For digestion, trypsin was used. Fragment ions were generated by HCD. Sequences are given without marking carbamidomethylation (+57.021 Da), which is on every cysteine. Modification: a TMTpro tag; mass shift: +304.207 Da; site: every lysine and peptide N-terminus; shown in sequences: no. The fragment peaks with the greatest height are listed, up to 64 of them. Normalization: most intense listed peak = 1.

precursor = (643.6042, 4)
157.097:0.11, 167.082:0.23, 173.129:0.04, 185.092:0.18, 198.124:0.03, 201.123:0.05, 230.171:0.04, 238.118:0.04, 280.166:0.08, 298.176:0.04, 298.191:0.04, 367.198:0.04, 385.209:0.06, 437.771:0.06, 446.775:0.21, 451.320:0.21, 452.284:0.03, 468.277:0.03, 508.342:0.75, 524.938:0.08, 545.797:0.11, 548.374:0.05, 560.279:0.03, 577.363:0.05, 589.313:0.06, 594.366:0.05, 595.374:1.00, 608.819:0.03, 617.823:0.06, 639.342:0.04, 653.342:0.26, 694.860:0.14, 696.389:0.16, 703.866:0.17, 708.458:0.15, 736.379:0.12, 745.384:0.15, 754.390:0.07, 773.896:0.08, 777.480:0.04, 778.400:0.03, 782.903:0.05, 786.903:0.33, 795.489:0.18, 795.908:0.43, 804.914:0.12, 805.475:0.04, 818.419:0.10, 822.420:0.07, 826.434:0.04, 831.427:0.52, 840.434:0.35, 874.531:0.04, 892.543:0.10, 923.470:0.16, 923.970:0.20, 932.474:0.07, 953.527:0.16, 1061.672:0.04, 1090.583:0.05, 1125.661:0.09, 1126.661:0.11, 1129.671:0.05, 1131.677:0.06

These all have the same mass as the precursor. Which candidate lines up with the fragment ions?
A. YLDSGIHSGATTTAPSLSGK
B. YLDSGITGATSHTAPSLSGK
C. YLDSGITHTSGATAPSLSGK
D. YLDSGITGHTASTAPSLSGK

Choice A, YLDSGIHSGATTTAPSLSGK. b and y ions matched in the spectrum: 20 for A, 15 for B, 15 for C and 15 for D.

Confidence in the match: 0.99
Ion assignments:
mz,ion
595.374,y3
508.342,y2
831.427,b14-H2O++
795.908,b13-H2O++
653.342,b10++
167.082,PS-H2O internal
451.320,y1
446.775,y6++
923.970,b16-H2O++ M+1
795.489,y5
185.092,PS internal
703.866,b11++
696.389,b3
953.527,b6
923.470,b16-H2O++
708.458,y4
745.384,b12-H2O++
694.860,b11-H2O++
804.914,b13++
545.797,b7++
157.097,PS-CO internal
892.543,y6
280.166,PSL-H2O internal
932.474,b16++
754.390,b12++
385.209,PSLS internal
617.823,b9++
589.313,b8++
437.771,y6-H2O++
1090.583,b7
577.363,y3-H2O
201.123,SL internal
777.480,y5-H2O
298.176,PSL internal
874.531,y6-H2O
298.191,y3++
173.129,SL-CO internal
639.342,prec-NH3++++
608.819,b9-H2O++
468.277,b1